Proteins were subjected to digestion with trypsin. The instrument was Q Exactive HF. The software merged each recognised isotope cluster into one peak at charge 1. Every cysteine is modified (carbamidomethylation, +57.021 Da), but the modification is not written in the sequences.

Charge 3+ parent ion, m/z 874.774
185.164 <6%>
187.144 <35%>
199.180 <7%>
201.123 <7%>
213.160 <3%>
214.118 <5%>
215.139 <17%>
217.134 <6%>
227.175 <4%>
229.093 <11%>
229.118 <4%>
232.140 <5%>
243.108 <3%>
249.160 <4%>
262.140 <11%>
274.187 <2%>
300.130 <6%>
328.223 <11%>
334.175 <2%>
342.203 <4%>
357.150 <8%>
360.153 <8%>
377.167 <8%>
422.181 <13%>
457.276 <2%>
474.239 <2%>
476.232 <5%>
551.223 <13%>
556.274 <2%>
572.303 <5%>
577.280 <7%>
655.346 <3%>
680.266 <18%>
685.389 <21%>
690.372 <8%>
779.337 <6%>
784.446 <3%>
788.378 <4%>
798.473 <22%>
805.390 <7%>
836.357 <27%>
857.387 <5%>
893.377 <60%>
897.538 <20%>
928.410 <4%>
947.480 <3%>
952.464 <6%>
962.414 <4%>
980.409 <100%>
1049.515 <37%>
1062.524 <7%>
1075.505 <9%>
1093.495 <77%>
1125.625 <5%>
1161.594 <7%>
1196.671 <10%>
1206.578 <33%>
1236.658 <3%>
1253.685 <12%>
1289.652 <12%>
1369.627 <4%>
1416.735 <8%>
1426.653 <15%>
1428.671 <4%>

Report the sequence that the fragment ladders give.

Given a precursor m/z of 874.774 and a charge of 3+, the neutral mass equals 2621.300 Da.

y series, C-terminal end first, starting from the mass of water plus a proton (19.018):
y ion 422.181: +403.163 = an unassigned stretch
y ion 551.223: +129.042 = E
y ion 680.266: +129.043 = E
y ion 779.337: +99.071 = V
y ion 836.357: +57.020 = G
y ion 893.377: +57.020 = G
y ion 980.409: +87.032 = S
y ion 1093.495: +113.086 = L/I
y ion 1206.578: +113.083 = L/I
y ion 1426.653: +220.075 = a gap that fits G + Y (order open)
From the last y ion to the intact peptide (MH+): 1195.65 = an unassigned stretch

b ions: N-terminus first, starting mass one proton (1.007):
b ion 457.276: +456.269 = an unassigned stretch
b ion 572.303: +115.027 = D
b ion 685.389: +113.086 = L/I
b ion 798.473: +113.084 = L/I
b ion 897.538: +99.065 = V
b ion 1125.625: +228.087 = a gap that fits M + P, or N + N (order open)
b ion 1196.671: +71.046 = A
b ion 1253.685: +57.014 = G
b ion 1416.735: +163.050 = Y

These singly charged ions give only part of the sequence: [gap 456.269]DLLV[gap 228.087]AGYLLSGGVEE[gap 403.163]. L is written for L/I.

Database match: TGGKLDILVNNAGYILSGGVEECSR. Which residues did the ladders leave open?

456.269 = TGGKL (calculated 456.270)
228.087 = NN (calculated 228.086)
403.163 = C(cam)SR (calculated 403.164)
Total: 2621.312 Da calculated, 2621.300 Da from the precursor.

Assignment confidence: 99%
Matched peaks:
422.181  y3
551.223  y4
680.266  y5
779.337  y6
836.357  y7
893.377  y8
980.409  y9
1093.495  y10
1206.578  y11
1426.653  y13
457.276  b5
572.303  b6
685.389  b7
798.473  b8
897.538  b9
1125.625  b11
1196.671  b12
1253.685  b13
1416.735  b14
1236.658  b13-NH3
185.164  LV-CO internal
199.180  IL-CO internal
201.123  LS internal
213.160  LV internal
214.118  VN internal
227.175  IL internal
229.093  NN internal
229.118  LD internal
243.108  NAG internal
300.130  NNA internal
334.175  GYI internal
342.203  LDI internal
357.150  NNAG internal